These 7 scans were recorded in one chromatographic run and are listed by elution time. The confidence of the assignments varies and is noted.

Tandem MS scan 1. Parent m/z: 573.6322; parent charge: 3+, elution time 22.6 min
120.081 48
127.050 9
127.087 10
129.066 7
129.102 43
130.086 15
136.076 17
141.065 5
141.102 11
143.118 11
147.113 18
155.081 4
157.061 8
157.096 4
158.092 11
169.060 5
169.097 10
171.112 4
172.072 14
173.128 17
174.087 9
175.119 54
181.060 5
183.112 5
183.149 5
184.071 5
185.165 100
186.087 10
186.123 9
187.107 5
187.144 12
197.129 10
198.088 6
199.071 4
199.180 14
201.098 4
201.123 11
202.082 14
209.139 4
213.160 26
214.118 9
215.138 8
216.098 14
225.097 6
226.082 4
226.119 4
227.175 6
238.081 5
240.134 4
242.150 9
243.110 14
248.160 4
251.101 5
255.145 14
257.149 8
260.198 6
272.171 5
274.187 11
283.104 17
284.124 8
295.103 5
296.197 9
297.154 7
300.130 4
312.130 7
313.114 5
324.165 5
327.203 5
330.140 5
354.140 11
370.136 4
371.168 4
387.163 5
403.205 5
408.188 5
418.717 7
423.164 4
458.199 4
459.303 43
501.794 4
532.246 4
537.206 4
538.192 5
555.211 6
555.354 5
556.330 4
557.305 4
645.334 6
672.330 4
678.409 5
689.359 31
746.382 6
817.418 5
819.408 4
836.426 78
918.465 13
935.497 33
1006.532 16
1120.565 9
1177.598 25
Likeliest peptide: IVNSQGNAVFDDK(+57.02)VR
Reliability: 0.75
Competing matches: none of these - 0.25
Annotation:
120.081 → imm. F
143.118 → int(AV-CO)
158.092 → y1-NH3
171.112 → int(AV)
172.072 → int(GN)
174.087 → int(NS-CO)
175.119 → y1
184.071 → int(NS-H2O)
185.165 → a2
186.087 → int(QG)
186.123 → int(VN-CO)
198.088 → int(SQ-H2O)
202.082 → int(NS)
213.160 → b2
214.118 → int(VN)
216.098 → int(SQ)
243.110 → int(GNA)
274.187 → y2
300.130 → int(QGN)
312.130 → int(NSQ-H2O)
327.203 → b3
330.140 → int(NSQ)
371.168 → int(QGNA)
387.163 → int(NSQG)
418.717 → y6²⁺
459.303 → y3
557.305 → y4-NH3
672.330 → y5-NH3
689.359 → y5
836.426 → y6
918.465 → y7-NH3
935.497 → y7
1006.532 → y8
1120.565 → y9
1177.598 → y10

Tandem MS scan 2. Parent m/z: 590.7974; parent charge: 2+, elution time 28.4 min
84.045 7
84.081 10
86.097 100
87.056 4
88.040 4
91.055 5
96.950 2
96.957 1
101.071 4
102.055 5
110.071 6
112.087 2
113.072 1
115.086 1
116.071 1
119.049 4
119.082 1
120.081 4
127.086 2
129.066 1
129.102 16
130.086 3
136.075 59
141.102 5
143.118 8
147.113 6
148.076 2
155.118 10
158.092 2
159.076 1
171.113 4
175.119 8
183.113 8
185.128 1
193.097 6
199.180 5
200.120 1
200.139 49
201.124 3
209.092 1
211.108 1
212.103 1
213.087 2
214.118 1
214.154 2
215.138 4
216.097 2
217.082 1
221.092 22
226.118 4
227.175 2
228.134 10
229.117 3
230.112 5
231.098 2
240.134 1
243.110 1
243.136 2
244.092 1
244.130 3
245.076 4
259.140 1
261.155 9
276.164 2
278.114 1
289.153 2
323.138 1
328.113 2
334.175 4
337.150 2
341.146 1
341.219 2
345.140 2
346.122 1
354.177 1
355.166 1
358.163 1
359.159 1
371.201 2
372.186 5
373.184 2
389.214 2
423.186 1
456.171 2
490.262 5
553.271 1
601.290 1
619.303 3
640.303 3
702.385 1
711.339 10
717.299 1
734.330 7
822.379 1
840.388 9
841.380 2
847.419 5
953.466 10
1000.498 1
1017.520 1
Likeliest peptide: YGLLDETQNK
Reliability: 0.90
Annotation:
84.045 → imm. E-H2O
84.081 → imm. K-NH3
86.097 → imm. L/I
87.056 → imm. N
88.040 → imm. D
101.071 → imm. Q
102.055 → imm. E
129.102 → y1-H2O
130.086 → y1-NH3
136.075 → imm. Y
143.118 → int(GL-CO)
147.113 → y1
171.113 → int(GL)
193.097 → a2
199.180 → int(LL-CO)
201.124 → int(LD-CO)
212.103 → int(TQ-H2O)
213.087 → int(ET-H2O)
217.082 → int(DE-CO)
221.092 → b2
227.175 → int(LL)
229.117 → int(LD)
230.112 → int(TQ)
231.098 → int(ET)
243.110 → int(QN)
244.130 → y2-NH3
245.076 → int(DE)
261.155 → y2
328.113 → int(DET-H2O)
334.175 → b3
346.122 → int(DET)
359.159 → y6-NH3²⁺
371.201 → y3-H2O
372.186 → y3-NH3
389.214 → y3
490.262 → y4
601.290 → y5-H2O
619.303 → y5
717.299 → y6-NH3
734.330 → y6
847.419 → y7
1000.498 → y9-NH3
1017.520 → y9

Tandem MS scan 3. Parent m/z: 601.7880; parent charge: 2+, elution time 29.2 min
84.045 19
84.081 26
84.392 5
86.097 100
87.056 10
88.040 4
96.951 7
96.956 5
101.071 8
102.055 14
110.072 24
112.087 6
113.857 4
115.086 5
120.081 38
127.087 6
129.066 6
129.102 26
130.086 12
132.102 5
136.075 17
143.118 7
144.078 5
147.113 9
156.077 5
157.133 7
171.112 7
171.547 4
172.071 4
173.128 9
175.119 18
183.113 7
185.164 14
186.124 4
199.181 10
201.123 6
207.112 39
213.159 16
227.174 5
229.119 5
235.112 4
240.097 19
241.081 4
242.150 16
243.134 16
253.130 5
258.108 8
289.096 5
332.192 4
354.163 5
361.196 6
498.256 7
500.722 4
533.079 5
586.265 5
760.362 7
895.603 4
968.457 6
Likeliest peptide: SFENLNHWR
Reliability: 0.30
Competing matches: none of these - 0.70
Annotation:
84.045 → imm. E-H2O
86.097 → imm. L/I
87.056 → imm. N
102.055 → imm. E
110.072 → imm. H
112.087 → imm. R-NH3
120.081 → imm. F
175.119 → y1
207.112 → a2
235.112 → b2
361.196 → y2
498.256 → y3
968.457 → y7

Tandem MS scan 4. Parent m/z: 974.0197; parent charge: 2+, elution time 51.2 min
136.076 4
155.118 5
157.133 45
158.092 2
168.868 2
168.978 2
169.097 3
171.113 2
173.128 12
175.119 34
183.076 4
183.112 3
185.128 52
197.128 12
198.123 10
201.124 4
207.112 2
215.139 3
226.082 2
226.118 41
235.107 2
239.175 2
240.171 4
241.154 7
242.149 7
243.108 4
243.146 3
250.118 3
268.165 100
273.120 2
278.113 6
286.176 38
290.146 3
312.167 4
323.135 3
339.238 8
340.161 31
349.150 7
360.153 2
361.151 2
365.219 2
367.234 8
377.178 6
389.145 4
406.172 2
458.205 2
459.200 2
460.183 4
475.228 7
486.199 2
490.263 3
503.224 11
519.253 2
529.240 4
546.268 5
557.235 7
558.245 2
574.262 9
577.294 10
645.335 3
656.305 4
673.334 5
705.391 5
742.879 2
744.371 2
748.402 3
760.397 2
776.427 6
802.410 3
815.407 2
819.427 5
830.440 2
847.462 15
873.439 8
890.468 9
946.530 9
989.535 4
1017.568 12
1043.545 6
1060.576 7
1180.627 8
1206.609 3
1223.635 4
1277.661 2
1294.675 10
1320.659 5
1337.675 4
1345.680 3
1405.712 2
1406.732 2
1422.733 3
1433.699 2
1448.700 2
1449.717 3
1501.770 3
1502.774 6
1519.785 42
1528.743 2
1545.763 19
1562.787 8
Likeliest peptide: unknown

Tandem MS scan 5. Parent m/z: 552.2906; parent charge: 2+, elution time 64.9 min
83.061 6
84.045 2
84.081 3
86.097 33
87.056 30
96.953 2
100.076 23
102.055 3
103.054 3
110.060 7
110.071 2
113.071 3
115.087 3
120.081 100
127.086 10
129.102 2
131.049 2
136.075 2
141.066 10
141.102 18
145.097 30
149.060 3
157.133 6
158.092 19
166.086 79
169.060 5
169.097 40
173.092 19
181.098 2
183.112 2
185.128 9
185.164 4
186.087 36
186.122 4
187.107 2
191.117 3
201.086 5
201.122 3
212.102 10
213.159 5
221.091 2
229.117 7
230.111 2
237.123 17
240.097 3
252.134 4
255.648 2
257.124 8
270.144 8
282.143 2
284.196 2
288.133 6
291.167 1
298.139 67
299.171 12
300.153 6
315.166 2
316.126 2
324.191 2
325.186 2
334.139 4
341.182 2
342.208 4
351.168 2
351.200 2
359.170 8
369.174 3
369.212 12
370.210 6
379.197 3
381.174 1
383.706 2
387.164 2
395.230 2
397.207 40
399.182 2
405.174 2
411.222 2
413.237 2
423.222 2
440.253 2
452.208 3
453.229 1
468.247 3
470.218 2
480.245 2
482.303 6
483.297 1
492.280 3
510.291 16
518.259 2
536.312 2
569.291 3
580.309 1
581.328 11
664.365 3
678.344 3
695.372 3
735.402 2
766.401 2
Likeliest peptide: ATPAEVLANAF
Reliability: 0.99
Annotation:
84.045 → imm. E-H2O
86.097 → imm. L/I
87.056 → imm. N
102.055 → imm. E
120.081 → imm. F
145.097 → a2
166.086 → y1
173.092 → b2
237.123 → y2
252.134 → b3-H2O
257.124 → int(ANA)
270.144 → b3
282.143 → int(AEV-H2O)
284.196 → int(VLA)
298.139 → int(PAE)
299.171 → int(LAN)
300.153 → int(AEV)
334.139 → y3-NH3
341.182 → b4
351.168 → y3
370.210 → int(LANA)
397.207 → int(PAEV)
405.174 → y4-NH3
413.237 → int(AEVL)
510.291 → int(PAEVL)
518.259 → y5-NH3
569.291 → b6
581.328 → int(PAEVLA)
664.365 → b7-H2O
735.402 → b8-H2O

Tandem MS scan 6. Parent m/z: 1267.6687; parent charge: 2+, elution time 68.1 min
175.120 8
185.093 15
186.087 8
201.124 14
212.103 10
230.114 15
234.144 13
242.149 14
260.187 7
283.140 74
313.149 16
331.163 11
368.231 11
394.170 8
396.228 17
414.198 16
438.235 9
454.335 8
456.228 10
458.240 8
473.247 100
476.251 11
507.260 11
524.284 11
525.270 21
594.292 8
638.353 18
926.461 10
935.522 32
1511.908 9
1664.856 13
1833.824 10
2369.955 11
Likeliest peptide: PGQLQSFLLSGTQNQPSLLSGFSK
Reliability: 0.90
Annotation:
234.144 → y2
283.140 → b3
313.149 → int(QPS)
368.231 → a4
396.228 → b4
438.235 → y4
476.251 → int(LQSF)
507.260 → b5-NH3
524.284 → b5
525.270 → y5
594.292 → b6-NH3
638.353 → y6
935.522 → y9

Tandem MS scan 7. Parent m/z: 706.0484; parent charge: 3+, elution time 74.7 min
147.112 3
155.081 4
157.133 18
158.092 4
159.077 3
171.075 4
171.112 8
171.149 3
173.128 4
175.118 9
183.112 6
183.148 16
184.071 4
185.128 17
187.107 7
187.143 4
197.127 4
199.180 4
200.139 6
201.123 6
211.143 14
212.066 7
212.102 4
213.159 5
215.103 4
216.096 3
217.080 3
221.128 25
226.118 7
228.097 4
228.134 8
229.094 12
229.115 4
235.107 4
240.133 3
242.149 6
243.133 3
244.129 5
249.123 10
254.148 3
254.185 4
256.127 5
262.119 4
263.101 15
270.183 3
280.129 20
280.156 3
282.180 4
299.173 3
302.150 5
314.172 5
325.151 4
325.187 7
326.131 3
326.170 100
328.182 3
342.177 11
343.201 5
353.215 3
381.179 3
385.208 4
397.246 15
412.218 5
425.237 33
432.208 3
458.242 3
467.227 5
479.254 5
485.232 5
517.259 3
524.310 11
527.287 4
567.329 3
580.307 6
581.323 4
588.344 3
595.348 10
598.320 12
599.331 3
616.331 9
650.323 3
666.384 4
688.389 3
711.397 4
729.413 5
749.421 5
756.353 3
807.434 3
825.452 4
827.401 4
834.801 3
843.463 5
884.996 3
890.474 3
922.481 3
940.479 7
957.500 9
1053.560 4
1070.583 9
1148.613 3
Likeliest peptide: LAGTSSVINNLPLDVVAATFN
Reliability: 0.99
Annotation:
157.133 → a2
185.128 → b2
226.118 → int(AAT-H2O)
242.149 → b3
244.129 → int(AAT)
262.119 → y2-H2O
263.101 → y2-NH3
270.183 → int(VVA)
280.129 → y2
314.172 → int(DVV)
325.187 → b4-H2O
326.170 → int(PLD)
342.177 → int(INN)
343.201 → b4
381.179 → y3
385.208 → int(DVVA)
412.218 → b5-H2O
425.237 → int(PLDV)
517.259 → b6
524.310 → int(PLDVV)
595.348 → int(PLDVVA)
598.320 → b7-H2O
616.331 → b7
711.397 → b8-H2O
729.413 → b8
825.452 → b9-H2O
843.463 → b9
940.479 → b10-NH3
957.500 → b10
1053.560 → b11-NH3
1070.583 → b11

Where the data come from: Proteolysis was carried out with trypsin. Fragmentation type: HCD.